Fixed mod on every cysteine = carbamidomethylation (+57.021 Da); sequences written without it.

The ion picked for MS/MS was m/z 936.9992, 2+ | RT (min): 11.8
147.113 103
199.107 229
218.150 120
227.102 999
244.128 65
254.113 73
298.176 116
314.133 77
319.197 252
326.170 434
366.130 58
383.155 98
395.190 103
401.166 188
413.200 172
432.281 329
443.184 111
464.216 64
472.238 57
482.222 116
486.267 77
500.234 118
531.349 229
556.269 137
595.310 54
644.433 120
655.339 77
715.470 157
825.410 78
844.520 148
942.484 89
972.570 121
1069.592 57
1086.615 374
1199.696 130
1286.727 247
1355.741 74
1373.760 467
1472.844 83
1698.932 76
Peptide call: SSPEVSSINQEALVLTAK
Certainty: 0.99
Monoisotopic mass: 1871.9840 Da
Precursor error: -0.1 ppm
Intensity explained: 84%
Order not fixed by the main ion series: P3-E4
Fragment ions:
  147.113 y1
  199.107 PE-CO internal
  218.150 y2
  227.102 PE internal
  244.128 a3
  254.113 b3-H2O
  314.133 SPE internal
  319.197 y3
  326.170 PEV internal
  383.155 b4-H2O
  401.166 b4
  413.200 SPEV internal
  432.281 y4
  472.238 a5
  482.222 b5-H2O
  500.234 b5
  531.349 y5
  644.433 y6
  715.470 y7
  844.520 y8
  972.570 y9
  1069.592 y10-NH3
  1086.615 y10
  1199.696 y11
  1286.727 y12
  1355.741 y13-H2O
  1373.760 y13
  1698.932 y16

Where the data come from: The peptides come from proteins digested with trypsin. Measurements were performed with Orbitrap Fusion Lumos as the instrument.